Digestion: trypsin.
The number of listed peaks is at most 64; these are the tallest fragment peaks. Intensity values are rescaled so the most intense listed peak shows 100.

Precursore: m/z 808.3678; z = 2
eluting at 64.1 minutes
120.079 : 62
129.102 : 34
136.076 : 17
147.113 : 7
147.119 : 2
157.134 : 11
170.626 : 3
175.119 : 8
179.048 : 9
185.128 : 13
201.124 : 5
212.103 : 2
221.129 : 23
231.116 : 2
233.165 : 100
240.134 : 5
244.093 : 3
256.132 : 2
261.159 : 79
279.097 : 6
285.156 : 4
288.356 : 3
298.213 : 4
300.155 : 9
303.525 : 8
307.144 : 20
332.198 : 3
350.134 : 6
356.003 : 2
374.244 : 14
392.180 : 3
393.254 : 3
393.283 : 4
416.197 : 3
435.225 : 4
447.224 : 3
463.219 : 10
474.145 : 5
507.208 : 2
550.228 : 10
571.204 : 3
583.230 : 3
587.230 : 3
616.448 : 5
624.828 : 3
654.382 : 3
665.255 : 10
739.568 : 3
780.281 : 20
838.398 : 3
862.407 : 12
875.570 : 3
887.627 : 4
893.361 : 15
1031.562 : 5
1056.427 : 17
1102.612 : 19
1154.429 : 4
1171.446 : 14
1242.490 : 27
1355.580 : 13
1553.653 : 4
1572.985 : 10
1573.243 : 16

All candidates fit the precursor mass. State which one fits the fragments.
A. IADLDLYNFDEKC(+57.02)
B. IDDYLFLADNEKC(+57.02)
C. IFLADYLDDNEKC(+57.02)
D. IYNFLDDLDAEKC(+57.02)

Chosen: C (IFLADYLDDNEKC(+57.02)).

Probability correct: 99%
Peak assignments:
233.165  a2
261.159  b2
120.079  F immonium
1242.490  y10
307.144  y2
780.281  y6
1056.427  y8
136.076  Y immonium
893.361  y7
374.244  b3
1171.446  y9
185.128  internal LA
1355.580  y11
157.134  internal LA-CO
550.228  y4
665.255  y5
463.219  internal LADY
179.048  y1
300.155  internal LAD
350.134  internal ADY
279.097  internal DY
474.145  internal DDNE
1154.429  y9-NH3
332.198  internal FLA
392.180  internal DYL
244.093  internal NE
447.224  internal FLAD
507.208  internal DYLD